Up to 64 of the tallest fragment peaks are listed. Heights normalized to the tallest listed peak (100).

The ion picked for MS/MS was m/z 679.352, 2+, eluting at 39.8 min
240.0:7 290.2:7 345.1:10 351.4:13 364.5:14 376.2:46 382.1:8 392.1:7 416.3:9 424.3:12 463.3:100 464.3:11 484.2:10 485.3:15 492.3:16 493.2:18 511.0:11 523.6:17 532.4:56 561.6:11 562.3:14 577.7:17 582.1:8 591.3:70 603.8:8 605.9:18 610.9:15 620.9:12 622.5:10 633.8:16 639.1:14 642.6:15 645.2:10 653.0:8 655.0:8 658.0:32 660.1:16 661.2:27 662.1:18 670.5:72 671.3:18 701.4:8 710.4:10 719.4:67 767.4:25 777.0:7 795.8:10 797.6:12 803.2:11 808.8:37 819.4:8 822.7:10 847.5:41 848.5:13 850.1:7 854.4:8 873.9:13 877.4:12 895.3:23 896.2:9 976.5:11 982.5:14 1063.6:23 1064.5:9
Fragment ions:
376.2 → y(1)+ +K[TMT6plex]
463.3 → y(2)+ +S
591.3 → y(3)+ +Q
719.4 → y(4)+ +Q
847.5 → y(5)+ +Q
424.3 → y(5)++
976.5 → y(6)+ +E
1063.6 → y(7)+ +S
532.4 → y(7)++
605.9 → y(8)++ +F
382.1 → b(3)+ +FFS
639.1 → b(5)+ +EQ
767.4 → b(6)+ +Q
895.3 → b(7)+ +Q
982.5 → b(8)+ +S
701.4 → y(4)-H2O+
493.2 → b(4)-H2O+
877.4 → b(7)-H2O+
670.5 → precursor-H2O++
464.3 → y(2)+ iso1
848.5 → y(5)+ iso1
896.2 → b(7)+ iso1
1064.5 → y(7)+ iso1
Peptide: FFSEQQQSK[TMT6plex]
Conf.: high, 99%
Other candidates: -
Mods: a TMT 6/10/11-plex tag on K9
Chemical formula: C58[13C]4H93N14[15N]O19
Intensity explained: 56%
Backbone bonds with an ion: 8 of 8
Source protein: Protein PRRC2C (PRRC2C, Q9Y520)
Residues: 2824-2832

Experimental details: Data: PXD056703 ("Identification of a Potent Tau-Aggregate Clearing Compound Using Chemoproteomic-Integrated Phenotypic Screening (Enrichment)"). The sample is from Homo sapiens. Chemoproteomic target identification for a tau-aggregate clearing compound: SH-SY5Y cells were treated with photoaffinity/alkyne probe compounds with or without excess competitor compound, and probe-labelled proteins were enriched and quantified by TMT multiplexing. The study aims to find the protein targets (e.g. ER thioredoxin-domain proteins) that mediate tau aggregate clearance. Conditions of this sample: strain: SH-SY5Y; material: cell lysate; extract: streptavidin enrichment of probe-labelled proteins. Protein digestion was performed with trypsin. The mass spectrometer used was Orbitrap Fusion Lumos, with CID as the fragmentation method. Fragment masses are of low resolution, good to about 0.5 m/z.